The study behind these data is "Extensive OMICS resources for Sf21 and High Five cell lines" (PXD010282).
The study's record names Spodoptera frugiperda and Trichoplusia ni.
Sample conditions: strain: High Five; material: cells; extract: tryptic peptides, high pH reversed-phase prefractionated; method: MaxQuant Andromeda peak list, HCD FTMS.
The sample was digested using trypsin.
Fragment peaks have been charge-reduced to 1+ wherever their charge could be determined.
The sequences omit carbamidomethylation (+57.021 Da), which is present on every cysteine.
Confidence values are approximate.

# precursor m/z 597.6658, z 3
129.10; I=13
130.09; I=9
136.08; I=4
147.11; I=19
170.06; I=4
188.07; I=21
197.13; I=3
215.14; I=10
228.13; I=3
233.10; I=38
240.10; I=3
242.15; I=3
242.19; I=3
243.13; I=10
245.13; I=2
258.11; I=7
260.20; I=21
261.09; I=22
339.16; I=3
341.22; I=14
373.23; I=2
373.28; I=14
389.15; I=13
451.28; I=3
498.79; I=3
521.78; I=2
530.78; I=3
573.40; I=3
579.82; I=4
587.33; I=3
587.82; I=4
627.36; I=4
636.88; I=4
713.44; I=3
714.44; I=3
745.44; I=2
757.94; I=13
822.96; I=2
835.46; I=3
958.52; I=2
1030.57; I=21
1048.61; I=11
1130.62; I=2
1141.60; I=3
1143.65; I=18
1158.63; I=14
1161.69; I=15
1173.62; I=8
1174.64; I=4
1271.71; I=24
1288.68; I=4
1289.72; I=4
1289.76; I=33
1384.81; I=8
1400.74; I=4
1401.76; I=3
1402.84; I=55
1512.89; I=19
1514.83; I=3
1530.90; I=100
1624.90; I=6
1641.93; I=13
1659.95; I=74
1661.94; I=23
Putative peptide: MEQLQLFRGDTVLLK (99%)
Modified residues: none
Molecular formula: C80H135N21O23S
Error: -0.3 ppm
Matched intensity: 66%
Bonds covered: 12 of 14
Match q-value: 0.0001
Order not fixed by the main ion series: G9-D10, T11-V12
Identified fragments:
- y13, 1530.90
- y14, 1659.95
- y12, 1402.84
- a2, 233.10
- y11, 1289.76
- b2, 261.09
- y2, 260.20
- y1, 147.11
- y13-H2O, 1512.89
- y10, 1161.69
- y3, 373.28
- y1-H2O, 129.10
- b3, 389.15
- y14-H2O, 1641.93
- y9, 1048.61
- y1-NH3, 130.09
- y12-H2O, 1384.81
- int. EQ, 258.11
- y11-NH3 2+, 636.88
- y5, 573.40
- int. EQ-H2O, 240.10
- int. QL, 242.15
- y8 2+, 451.28
- y2-H2O, 242.19
- y7, 745.44
- y7 2+, 373.23